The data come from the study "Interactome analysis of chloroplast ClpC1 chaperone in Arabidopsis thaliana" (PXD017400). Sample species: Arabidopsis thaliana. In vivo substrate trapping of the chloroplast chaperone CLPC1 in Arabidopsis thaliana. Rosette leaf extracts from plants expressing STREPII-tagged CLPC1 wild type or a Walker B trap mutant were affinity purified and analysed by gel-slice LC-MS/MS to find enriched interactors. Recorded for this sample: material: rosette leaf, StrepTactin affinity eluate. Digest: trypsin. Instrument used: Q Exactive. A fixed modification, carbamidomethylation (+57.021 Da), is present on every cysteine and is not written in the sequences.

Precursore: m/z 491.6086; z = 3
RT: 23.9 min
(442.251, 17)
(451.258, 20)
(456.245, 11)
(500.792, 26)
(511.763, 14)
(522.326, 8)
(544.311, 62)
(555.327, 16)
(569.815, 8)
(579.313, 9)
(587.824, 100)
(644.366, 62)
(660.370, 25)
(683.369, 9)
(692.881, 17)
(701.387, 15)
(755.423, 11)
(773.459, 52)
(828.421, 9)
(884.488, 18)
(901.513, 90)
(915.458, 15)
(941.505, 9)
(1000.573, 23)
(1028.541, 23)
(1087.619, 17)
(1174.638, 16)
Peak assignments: y5 = 660.37; y6 +I = 773.46; y7 +Q = 901.51; y7(2+) = 451.26; y8 +V = 1000.57; y8(2+) = 500.79; y9 +S = 1087.62; y9(2+) = 544.31; y10 +S = 1174.64; y10(2+) = 587.82; y11(2+) +L = 644.37; y12(2+) +N = 701.39; y7-NH3 = 884.49; y7-H2O(2+) = 442.25; y10-NH3(2+) = 579.31; y12-NH3(2+) = 692.88; int(VQID) = 456.25
ID: ANLSSVQIDRELK
Posterior probability: 0.99
Chemical formula: C62H109N19O22; Theoretical neutral mass: 1471.7995 Da; Precursor error: +3.1 ppm; Intensity explained: 82%; Backbone bonds with an ion: 8 of 12; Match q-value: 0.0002; Precursor neutral mass: 1471.804 Da